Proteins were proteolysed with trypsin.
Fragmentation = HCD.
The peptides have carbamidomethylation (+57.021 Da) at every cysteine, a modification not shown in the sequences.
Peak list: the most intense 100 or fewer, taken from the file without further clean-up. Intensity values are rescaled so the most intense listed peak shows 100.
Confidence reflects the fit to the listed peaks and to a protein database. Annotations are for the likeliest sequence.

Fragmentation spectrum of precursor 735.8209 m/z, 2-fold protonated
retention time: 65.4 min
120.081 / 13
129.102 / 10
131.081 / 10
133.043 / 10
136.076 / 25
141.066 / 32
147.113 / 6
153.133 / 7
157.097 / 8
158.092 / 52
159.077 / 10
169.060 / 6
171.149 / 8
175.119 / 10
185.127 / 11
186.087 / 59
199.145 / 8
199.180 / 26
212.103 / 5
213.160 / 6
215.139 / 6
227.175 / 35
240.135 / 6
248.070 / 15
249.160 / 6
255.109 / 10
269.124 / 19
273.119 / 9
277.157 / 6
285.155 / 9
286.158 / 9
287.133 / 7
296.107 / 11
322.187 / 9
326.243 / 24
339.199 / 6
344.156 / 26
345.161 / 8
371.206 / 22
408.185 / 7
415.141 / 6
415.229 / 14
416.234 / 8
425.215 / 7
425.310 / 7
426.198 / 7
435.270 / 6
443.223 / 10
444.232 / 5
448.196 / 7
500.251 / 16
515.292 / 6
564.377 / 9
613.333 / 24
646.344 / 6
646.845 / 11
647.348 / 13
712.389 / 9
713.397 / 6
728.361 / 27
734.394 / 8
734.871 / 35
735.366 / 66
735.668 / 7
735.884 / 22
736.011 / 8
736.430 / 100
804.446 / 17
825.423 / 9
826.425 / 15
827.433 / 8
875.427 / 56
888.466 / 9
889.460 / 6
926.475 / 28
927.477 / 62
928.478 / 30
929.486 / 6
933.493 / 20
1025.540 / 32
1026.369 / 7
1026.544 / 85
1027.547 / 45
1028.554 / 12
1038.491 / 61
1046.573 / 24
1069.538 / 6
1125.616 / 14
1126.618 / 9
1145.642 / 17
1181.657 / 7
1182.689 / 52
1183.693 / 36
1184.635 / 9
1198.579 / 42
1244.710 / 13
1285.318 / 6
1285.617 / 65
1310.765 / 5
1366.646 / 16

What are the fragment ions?
185.127 is y1+ +R(+10); 371.206 is y2+ +W; 500.251 is y3+ +E; 613.333 is y4+ +I; 728.361 is y5+ +D; 875.427 is y6+ +F; 1038.491 is y7+ +Y; 186.087 is b2+ +NA; 273.119 is b3+ +S; 169.060 is b2-NH3+; 255.109 is b3-H2O+; 415.141 is b4-H2O+; 158.092 is a2+; 120.081 is imm F; 133.043 is imm C(cam); 136.076 is imm Y

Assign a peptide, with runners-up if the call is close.
NASCYFDIEWR(+10)
Probability correct: 99%

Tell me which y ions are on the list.
y1, y2, y3, y4, y5, y6 and y7.

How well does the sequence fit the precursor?
The m/z calculates to 735.8209, so the error is 0.0 ppm.

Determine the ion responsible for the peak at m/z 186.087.
m/z 186.087 corresponds to b2+, i.e. the first 2 residues (NA), charge 1+.